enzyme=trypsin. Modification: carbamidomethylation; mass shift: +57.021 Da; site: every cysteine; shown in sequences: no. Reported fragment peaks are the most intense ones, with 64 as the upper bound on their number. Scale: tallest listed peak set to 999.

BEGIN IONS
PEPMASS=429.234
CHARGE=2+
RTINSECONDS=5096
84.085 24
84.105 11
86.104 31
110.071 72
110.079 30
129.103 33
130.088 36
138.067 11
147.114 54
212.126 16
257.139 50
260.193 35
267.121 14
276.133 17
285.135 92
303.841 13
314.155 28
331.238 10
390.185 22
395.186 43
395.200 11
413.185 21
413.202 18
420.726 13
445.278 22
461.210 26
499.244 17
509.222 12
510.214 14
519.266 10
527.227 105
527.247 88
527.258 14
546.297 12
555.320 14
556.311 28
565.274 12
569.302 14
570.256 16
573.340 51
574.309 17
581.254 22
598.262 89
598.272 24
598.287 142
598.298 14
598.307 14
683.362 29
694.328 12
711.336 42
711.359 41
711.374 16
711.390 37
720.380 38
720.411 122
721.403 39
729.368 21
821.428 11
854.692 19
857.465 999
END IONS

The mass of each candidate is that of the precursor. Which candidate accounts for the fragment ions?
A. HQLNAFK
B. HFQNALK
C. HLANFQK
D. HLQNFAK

B

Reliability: very high
Ion assignments: 110.071 -> imm(H); 129.103 -> y1-H2O; 130.088 -> y1-NH3; 147.114 -> y1; 257.139 -> a2; 260.193 -> y2; 267.121 -> b2-H2O; 285.135 -> b2; 331.238 -> y3; 395.186 -> b3-H2O; 413.185 -> b3; 420.726 -> precursor-NH3^2; 445.278 -> y4; 461.210 -> internal FQNA; 499.244 -> a4; 509.222 -> b4-H2O; 510.214 -> b4-NH3; 527.227 -> b4; 556.311 -> y5-NH3; 573.340 -> y5; 581.254 -> b5-NH3; 598.272 -> b5; 683.362 -> a6; 694.328 -> b6-NH3; 711.359 -> b6; 720.411 -> y6; 721.403 -> y6 isotope; 857.465 -> precursor